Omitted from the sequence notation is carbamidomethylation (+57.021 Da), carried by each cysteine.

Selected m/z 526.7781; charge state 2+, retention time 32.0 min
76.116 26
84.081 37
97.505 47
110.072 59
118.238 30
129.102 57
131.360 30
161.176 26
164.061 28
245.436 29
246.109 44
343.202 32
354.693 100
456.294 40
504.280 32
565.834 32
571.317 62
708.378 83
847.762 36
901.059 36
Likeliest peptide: TSGVHDIAPR (high)
Modifications: none
Elemental formula: C44H73N15O15
Intensity explained: 48%
Bonds covered: 5 of 9
Neutral mass: 1051.542 Da
Interpreted peaks:
- y3+, 343.202
- y4+, 456.294
- y5+, 571.317
- y6+, 708.378
- y6++, 354.693
- b3+, 246.109
- immonium H, 110.072

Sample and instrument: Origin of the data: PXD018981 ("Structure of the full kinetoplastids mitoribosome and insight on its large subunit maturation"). The study's record names Leishmania tarentolae and Trypanosoma cruzi cruzi. The protein sample was treated with trypsin for digestion. Tandem mass spectra were obtained on Q Exactive.